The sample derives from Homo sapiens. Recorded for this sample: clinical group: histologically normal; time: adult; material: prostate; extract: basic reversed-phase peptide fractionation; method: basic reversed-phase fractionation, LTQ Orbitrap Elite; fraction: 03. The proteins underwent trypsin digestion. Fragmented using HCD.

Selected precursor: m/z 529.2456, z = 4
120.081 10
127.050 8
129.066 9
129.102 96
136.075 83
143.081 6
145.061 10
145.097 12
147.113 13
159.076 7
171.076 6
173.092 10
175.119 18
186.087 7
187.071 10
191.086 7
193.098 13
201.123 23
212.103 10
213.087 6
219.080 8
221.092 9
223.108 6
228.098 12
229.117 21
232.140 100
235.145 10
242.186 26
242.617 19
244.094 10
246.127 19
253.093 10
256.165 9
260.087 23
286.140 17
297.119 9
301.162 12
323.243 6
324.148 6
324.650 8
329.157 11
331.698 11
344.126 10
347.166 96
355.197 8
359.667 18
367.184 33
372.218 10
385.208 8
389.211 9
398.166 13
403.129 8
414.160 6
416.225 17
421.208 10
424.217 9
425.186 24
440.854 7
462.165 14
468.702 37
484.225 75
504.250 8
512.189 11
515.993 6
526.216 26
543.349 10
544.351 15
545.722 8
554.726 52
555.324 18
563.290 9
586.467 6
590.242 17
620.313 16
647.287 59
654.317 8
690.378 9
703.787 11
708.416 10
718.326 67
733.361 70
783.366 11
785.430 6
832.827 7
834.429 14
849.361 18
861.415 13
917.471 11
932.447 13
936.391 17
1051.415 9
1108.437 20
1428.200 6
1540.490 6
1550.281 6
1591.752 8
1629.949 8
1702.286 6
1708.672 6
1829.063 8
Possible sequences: {"LKVEGYSGTAGDSMAYHN(deam)GR": "almost certain, 99%"}
PTMs: deamidation on N18
Chemical formula: C89H136N26O32S
Theoretical neutral mass: 2112.9535 Da
Precursor mass error: -0.1 ppm
Share of listed intensity explained: 61%
Protein's organism: Homo sapiens
Precursor neutral mass: 2112.953 Da
Labelled peaks: y1+ +R = 175.119 | y2+ +G = 232.140 | y3+ +N(deam) = 347.166 | y4+ +H = 484.225 | y4++ = 242.617 | y5+ +Y = 647.287 | y5++ = 324.148 | y6+ +A = 718.326 | y6++ = 359.667 | y7+ +M = 849.361 | y7++ = 425.186 | y8+ +S = 936.391 | y8++ = 468.702 | y9+ +D = 1051.415 | y9++ = 526.216 | y10+ +G = 1108.437 | y10++ = 554.726 | y11++ +A = 590.242 | b2+ +LK = 242.186 | b6+ = 690.378 | b7++ +S = 389.211 | b8+ +G = 834.429 | y3-H2O+ = 329.157 | y10-H2O++ = 545.722 | y14-H2O++ = 703.787 | b3-H2O+ = 323.243 | b9-H2O+ = 917.471 | SG-H2O internal = 127.050 | AG internal = 129.066 | SG internal = 145.061 | TA-CO internal = 145.097 | GT internal = 159.076 | TA internal = 173.092 | EG internal = 187.071 | SM-CO internal = 191.086 | GY-CO internal = 193.098 | VE-CO internal = 201.123 | SM internal = 219.080 | GY internal = 221.092 | VE internal = 229.117 | AGD internal = 244.094 | HN(deam) internal = 253.093 | GDS internal = 260.087 | VEG internal = 286.140 | imm. Y = 136.075